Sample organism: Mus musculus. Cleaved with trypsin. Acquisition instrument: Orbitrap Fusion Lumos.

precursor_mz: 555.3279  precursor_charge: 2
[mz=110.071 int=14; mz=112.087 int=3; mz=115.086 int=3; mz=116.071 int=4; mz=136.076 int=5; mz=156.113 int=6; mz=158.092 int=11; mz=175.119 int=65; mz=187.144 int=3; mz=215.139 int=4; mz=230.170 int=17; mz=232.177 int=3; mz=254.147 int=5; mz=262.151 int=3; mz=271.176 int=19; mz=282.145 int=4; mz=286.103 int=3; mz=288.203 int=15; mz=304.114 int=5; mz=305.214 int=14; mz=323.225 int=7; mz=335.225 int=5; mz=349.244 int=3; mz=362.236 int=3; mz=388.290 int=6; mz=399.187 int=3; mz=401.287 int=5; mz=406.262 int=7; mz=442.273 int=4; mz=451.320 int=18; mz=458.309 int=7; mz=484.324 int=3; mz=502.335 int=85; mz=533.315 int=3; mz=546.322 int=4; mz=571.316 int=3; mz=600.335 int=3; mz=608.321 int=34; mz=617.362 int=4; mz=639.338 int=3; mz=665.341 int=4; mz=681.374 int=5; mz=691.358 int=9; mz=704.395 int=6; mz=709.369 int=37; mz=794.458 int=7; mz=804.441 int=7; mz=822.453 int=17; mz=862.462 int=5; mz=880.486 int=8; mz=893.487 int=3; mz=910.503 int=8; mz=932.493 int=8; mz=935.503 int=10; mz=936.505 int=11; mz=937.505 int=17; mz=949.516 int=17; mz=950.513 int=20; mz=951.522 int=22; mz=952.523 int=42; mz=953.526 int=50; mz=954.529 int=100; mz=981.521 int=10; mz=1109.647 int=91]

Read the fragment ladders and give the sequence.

The precursor ion (m/z 555.3279, charge 2+) has a neutral mass of 1108.641 Da.

y series, read from the C-terminus, beginning at water plus a proton (19.018):
y1 175.119: +156.101 = R
y2 288.203: +113.084 = L/I
y3 401.287: +113.084 = L/I
y4 502.335: +101.048 = T
y5 617.362: +115.027 = D
y6 704.395: +87.033 = S
Taking the last y ion from MH+ leaves 405.25 = T with the terminal +304.21

b series, read from the N-terminus, starting from a proton (1.007):
b1 406.262: +405.255 = T with the terminal +304.21
b3 608.321: +202.059 = a mass that would fit A + M, or D + S
b4 709.369: +101.048 = T
b5 822.453: +113.084 = L/I
MH+ - H2O - last b ion: 269.18 = a mass that would fit L/I + R

Match = (tmtpro)-TSDTIIR, mass (calc.) = 1108.641 Da. Caveat: nothing in these steps tells L from I.

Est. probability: 99%
Fragment annotation: 112.087 is Imm-R-NH3, 158.092 is y1-NH3, 175.119 is y1, 271.176 is y2-NH3, 286.103 is int(SDT-H2O), 288.203 is y2, 304.114 is int(SDT), 305.214 is cleaved tag, 401.287 is y3, 406.262 is b1, 484.324 is y4-H2O, 502.335 is y4, 546.322 is precursor-H2O 2+, 600.335 is y5-NH3, 608.321 is b3, 617.362 is y5, 681.374 is a4, 691.358 is b4-H2O, 704.395 is y6, 709.369 is b4, 794.458 is a5, 804.441 is b5-H2O, 822.453 is b5, 1109.647 is precursor